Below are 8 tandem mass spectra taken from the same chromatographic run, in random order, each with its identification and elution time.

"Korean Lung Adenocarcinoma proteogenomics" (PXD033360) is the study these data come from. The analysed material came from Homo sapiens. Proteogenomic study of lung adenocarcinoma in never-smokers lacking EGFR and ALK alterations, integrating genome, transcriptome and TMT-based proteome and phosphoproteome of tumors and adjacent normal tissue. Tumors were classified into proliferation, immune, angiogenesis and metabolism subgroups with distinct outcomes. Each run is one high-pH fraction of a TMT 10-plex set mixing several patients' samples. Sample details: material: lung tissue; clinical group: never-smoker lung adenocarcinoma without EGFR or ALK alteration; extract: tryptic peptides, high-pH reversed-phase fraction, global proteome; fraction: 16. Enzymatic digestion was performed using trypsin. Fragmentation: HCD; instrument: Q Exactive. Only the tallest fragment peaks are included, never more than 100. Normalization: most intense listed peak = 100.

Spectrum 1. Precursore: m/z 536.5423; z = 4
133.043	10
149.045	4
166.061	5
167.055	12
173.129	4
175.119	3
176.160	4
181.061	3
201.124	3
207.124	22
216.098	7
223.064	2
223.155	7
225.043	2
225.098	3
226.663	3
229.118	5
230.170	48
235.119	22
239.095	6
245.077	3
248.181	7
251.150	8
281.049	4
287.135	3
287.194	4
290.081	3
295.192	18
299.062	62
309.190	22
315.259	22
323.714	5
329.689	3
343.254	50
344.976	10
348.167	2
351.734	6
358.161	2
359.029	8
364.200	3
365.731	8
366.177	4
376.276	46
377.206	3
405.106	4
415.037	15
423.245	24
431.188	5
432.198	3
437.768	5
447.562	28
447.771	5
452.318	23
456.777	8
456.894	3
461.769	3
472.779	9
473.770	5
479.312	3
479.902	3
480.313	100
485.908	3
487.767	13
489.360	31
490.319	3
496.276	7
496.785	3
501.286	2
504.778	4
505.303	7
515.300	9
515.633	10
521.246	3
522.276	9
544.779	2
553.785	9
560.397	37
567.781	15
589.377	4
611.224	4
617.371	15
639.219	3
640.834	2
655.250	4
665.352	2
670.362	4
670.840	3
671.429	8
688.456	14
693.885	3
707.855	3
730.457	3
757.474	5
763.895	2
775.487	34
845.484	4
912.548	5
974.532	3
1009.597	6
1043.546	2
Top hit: [TMT6plex]-IHHLDEC[Carbamidomethyl]PHSQALK[TMT6plex]
Certainty: 0.99
Next best: none in contention
Peak identities:
C(cam) immonium: 133.043
LD-CO internal: 201.124
PH-CO internal: 207.124
SQ internal: 216.098
HL-CO internal: 223.155
HS internal: 225.098
LD internal: 229.118
whole tag: 230.170
PH internal: 235.119
DE internal: 245.077
HL internal: 251.150
SQA internal: 287.135
EC[Carbamidomethyl] internal: 290.081
b3++: 309.190
a1+: 315.259
b1+: 343.254
LDE internal: 358.161
b4++: 365.731
HLD internal: 366.177
y1+: 376.276
DEC[Carbamidomethyl] internal: 405.106
b5++: 423.245
y6-H2O++: 447.771
a2+: 452.318
y6++: 456.777
b9+++: 456.894
b2+: 480.313
b10+++: 485.908
b6++: 487.767
y2+: 489.360
y7-NH3++: 496.785
y7++: 505.303
PHSQA internal: 521.246
y3+: 560.397
b7++: 567.781
a3+: 589.377
b3+: 617.371
y9-H2O++: 640.834
y4-NH3+: 671.429
y4+: 688.456
b4+: 730.457
y5-H2O+: 757.474
y11++: 763.895
y5+: 775.487
b5+: 845.484
y6+: 912.548
b6+: 974.532
y7+: 1009.597
tR = 90.0 min

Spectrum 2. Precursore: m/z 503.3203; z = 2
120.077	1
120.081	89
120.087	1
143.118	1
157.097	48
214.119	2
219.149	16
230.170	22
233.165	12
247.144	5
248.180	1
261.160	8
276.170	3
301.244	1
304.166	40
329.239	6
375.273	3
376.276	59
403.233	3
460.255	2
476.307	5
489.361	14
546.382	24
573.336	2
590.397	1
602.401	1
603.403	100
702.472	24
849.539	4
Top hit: GVFVLNK[TMT6plex]
Certainty: 0.85
Next best: none of these (confidence 0.15)
Peak identities:
F immonium: 120.081
b2+: 157.097
VF-CO internal: 219.149
whole tag: 230.170
VF internal: 247.144
a3+: 276.170
b3+: 304.166
y1+: 376.276
b4+: 403.233
y3+: 603.403
y4+: 702.472
y5+: 849.539
tR = 172.6 min

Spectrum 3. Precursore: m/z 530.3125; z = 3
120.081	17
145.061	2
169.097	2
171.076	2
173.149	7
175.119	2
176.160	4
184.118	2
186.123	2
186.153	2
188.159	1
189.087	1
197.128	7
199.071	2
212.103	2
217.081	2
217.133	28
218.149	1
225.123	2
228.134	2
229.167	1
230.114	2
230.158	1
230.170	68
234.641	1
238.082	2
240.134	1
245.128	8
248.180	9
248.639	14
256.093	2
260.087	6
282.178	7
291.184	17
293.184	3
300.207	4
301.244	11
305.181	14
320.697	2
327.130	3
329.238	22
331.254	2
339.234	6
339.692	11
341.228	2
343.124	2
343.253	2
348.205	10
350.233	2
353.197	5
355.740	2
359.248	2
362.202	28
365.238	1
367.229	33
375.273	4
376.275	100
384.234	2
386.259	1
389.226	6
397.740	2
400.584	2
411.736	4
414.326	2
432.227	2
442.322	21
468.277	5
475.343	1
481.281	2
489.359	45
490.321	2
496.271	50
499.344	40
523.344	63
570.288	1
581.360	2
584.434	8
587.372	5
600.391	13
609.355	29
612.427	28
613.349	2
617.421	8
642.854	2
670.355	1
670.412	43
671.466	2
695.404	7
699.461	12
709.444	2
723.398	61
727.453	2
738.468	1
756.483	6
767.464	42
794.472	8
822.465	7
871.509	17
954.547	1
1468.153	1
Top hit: [TMT6plex]-HELNVPFFK[TMT6plex]
Certainty: 0.99
Next best: none in contention
Peak identities:
F immonium: 120.081
b1++: 184.118
VP internal: 197.128
PF-CO internal: 217.133
LN internal: 228.134
whole tag: 230.170
PF internal: 245.128
b2++: 248.639
b3++: 305.181
a1+: 339.234
b4-H2O++: 353.197
y1-NH3+: 359.248
b4++: 362.202
b1+: 367.229
y1+: 376.275
y4++: 384.234
b5++: 411.736
a2+: 468.277
b2+: 496.271
y2+: 523.344
a3+: 581.360
b3+: 609.355
y3+: 670.412
a4+: 695.404
b4+: 723.398
y4+: 767.464
a5+: 794.472
b5+: 822.465
tR = 147.0 min

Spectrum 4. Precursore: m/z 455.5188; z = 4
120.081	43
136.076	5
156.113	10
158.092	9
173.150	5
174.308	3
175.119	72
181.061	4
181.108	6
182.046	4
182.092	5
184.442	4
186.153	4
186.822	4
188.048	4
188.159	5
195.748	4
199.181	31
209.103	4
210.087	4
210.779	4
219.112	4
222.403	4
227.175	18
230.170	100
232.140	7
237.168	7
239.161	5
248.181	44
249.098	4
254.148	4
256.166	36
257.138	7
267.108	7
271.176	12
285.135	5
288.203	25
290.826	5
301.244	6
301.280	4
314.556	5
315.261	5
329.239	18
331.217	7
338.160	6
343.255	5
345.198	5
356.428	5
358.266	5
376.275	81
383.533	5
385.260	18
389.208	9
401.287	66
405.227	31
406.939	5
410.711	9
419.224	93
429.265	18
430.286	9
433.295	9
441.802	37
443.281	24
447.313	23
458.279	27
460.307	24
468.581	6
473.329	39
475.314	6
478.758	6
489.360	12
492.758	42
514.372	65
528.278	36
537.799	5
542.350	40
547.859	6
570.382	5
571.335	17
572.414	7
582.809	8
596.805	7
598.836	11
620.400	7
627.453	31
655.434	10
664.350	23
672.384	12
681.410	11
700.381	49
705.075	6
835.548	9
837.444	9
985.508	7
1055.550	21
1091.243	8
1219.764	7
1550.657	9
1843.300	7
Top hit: [TMT6plex]-VGGQEHFAHLLILR
Certainty: 0.99
Next best: none in contention
Peak identities:
F immonium: 120.081
y1-NH3+: 158.092
y1+: 175.119
AH-CO internal: 181.108
LL-CO internal: 199.181
AH internal: 209.103
FA internal: 219.112
LL internal: 227.175
whole tag: 230.170
EH-H2O internal: 249.098
HF-CO internal: 257.138
EH internal: 267.108
y2-NH3+: 271.176
HF internal: 285.135
y2+: 288.203
a1+: 301.244
b1+: 329.239
a2+: 358.266
y3+: 401.287
b6-NH3++: 410.711
b6++: 419.224
b3+: 443.281
b7++: 492.758
y4+: 514.372
b8++: 528.278
b4+: 571.335
b9++: 596.805
y5+: 627.453
a5+: 672.384
b5+: 700.381
y7+: 835.548
b6+: 837.444
b8+: 1055.550
tR = 137.0 min

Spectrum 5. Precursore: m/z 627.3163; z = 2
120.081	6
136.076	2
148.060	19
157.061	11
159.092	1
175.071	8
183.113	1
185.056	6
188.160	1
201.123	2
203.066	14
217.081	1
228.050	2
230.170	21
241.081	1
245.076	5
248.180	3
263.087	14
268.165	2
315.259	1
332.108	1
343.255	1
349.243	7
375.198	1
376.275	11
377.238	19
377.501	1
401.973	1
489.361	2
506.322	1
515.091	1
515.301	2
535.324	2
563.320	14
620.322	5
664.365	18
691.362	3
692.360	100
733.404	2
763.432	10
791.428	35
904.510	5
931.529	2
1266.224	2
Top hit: [TMT6plex]-FWEVISDE
Certainty: 0.99
Next best: none in contention
Peak identities:
F immonium: 120.081
y1+: 148.060
W immonium: 159.092
SD-CO internal: 175.071
IS-H2O internal: 183.113
SD-H2O internal: 185.056
IS internal: 201.123
SD internal: 203.066
whole tag: 230.170
y2-H2O+: 245.076
y2+: 263.087
y3-H2O+: 332.108
a1+: 349.243
b1+: 377.238
a2+: 535.324
b2+: 563.320
a3+: 664.365
b3+: 692.360
a4+: 763.432
b4+: 791.428
b5+: 904.510
tR = 178.6 min

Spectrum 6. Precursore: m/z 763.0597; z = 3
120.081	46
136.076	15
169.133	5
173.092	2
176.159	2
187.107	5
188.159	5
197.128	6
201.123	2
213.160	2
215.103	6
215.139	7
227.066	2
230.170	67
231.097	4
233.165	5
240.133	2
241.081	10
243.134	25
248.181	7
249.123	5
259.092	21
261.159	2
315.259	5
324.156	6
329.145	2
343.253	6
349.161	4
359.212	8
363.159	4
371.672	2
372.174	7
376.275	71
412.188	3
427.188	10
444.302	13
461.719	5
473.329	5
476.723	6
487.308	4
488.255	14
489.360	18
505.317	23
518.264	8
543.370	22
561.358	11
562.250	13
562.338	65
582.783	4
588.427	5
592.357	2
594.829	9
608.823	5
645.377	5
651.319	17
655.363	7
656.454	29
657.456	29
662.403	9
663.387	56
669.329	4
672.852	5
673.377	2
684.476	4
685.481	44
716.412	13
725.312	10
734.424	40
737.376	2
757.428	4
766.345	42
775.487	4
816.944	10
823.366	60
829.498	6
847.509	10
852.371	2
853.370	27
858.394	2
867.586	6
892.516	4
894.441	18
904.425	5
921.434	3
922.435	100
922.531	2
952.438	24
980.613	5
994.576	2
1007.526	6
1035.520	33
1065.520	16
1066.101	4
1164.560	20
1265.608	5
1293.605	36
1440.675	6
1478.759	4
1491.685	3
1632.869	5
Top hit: [TMT6plex]-EEYN[Deamidated]GVIEEFLATGEK[TMT6plex]
Certainty: 0.99
Next best: none in contention
Peak identities:
F immonium: 120.081
Y immonium: 136.076
AT internal: 173.092
VI internal: 213.160
IE-CO internal: 215.139
whole tag: 230.170
EE-CO internal: 231.097
FL-CO internal: 233.165
EE-H2O internal: 241.081
IE internal: 243.134
EE internal: 259.092
FL internal: 261.159
b1+: 359.212
IEE internal: 372.174
y1+: 376.275
y2-H2O+: 487.308
b2+: 488.255
y2+: 505.317
y3+: 562.338
y4-H2O+: 645.377
b3+: 651.319
y4+: 663.387
y5-H2O+: 716.412
y5+: 734.424
b4+: 766.345
b5+: 823.366
y6-H2O+: 829.498
y6+: 847.509
a6+: 894.441
b6-H2O+: 904.425
b6+: 922.435
y7+: 994.576
a7+: 1007.526
b7+: 1035.520
b8+: 1164.560
a9+: 1265.608
b9+: 1293.605
b10+: 1440.675
tR = 173.0 min

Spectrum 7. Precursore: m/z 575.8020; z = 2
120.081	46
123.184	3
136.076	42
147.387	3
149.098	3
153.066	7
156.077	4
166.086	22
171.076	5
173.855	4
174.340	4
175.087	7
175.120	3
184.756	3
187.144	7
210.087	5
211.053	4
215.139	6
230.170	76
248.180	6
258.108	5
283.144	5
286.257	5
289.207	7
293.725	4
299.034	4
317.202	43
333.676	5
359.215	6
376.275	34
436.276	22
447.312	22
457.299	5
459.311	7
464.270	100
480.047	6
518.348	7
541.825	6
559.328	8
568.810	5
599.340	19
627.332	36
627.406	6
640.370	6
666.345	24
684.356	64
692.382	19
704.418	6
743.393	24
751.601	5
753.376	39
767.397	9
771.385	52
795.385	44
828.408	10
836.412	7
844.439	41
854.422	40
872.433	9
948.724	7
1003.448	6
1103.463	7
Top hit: [TMT6plex]-SFYGSTLF
Certainty: 0.99
Next best: none in contention
Peak identities:
F immonium: 120.081
Y immonium: 136.076
y1+: 166.086
TL-CO internal: 187.144
TL internal: 215.139
whole tag: 230.170
a1+: 289.207
b1+: 317.202
a2+: 436.276
b2+: 464.270
a3+: 599.340
b3+: 627.332
b4-H2O+: 666.345
b4+: 684.356
a5+: 743.393
b5-H2O+: 753.376
b5+: 771.385
a6+: 844.439
b6-H2O+: 854.422
b6+: 872.433
tR = 174.1 min

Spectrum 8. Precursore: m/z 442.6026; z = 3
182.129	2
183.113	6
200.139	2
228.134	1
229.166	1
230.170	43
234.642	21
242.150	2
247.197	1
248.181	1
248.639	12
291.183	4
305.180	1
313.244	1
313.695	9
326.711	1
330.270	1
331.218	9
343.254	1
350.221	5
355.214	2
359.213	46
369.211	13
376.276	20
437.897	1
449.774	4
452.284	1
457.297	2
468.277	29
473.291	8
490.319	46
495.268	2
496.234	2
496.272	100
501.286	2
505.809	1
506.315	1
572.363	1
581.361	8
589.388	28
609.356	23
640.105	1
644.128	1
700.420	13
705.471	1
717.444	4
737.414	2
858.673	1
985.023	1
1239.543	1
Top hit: [TMT6plex]-EHIQVNK[TMT6plex]
Certainty: 0.99
Next best: none in contention
Peak identities:
QV-CO internal: 200.139
QV internal: 228.134
whole tag: 230.170
IQ internal: 242.150
b2++: 248.639
b3++: 305.180
a1+: 331.218
b1+: 359.213
b4++: 369.211
y1+: 376.276
a2+: 468.277
y2-NH3+: 473.291
y2+: 490.319
b2+: 496.272
y3-NH3+: 572.363
a3+: 581.361
y3+: 589.388
b3+: 609.356
y4-NH3+: 700.420
y4+: 717.444
b4+: 737.414
tR = 90.5 min